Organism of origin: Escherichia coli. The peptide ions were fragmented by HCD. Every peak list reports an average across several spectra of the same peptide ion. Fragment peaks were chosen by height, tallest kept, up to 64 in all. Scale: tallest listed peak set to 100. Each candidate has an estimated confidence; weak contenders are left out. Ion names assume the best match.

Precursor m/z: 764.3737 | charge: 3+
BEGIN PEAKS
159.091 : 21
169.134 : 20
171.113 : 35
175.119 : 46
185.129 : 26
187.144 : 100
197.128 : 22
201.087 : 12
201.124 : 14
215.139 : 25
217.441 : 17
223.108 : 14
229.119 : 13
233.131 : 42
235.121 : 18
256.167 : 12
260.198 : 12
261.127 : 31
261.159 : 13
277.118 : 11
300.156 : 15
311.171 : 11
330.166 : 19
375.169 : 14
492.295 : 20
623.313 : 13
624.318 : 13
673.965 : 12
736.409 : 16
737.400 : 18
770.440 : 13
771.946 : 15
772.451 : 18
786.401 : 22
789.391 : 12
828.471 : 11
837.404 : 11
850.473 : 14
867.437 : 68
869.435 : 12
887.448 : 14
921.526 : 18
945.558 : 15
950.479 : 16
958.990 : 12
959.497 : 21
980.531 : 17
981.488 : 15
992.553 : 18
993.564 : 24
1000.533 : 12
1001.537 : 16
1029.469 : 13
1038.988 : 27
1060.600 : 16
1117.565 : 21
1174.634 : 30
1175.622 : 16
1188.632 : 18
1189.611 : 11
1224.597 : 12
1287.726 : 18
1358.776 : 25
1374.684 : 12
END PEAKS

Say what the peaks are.
175.119 y1 +R; 492.295 y4 +FLG; 867.437 y7 +PYD; 980.531 y8 +L; 1117.565 y9 +H; 1188.632 y10 +A; 1374.684 y11 +W; 981.488 y16++; 1038.988 y17++ +D; 215.139 b2 +TI; 330.166 b3 +D; 197.128 b2-H2O; 187.144 a2; 159.091 immonium W

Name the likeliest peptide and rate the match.
TIDFMTAHWAHLPYDFLGR
Match confidence: 99%

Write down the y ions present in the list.
y1, y4, y7, y8, y9, y10, y11, y16 and y17.

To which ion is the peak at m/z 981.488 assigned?
That peak, m/z 981.488, is y16++: the last 16 residues (FMTAHWAHLPYDFLGR), charge 2+.

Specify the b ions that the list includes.
b2 and b3.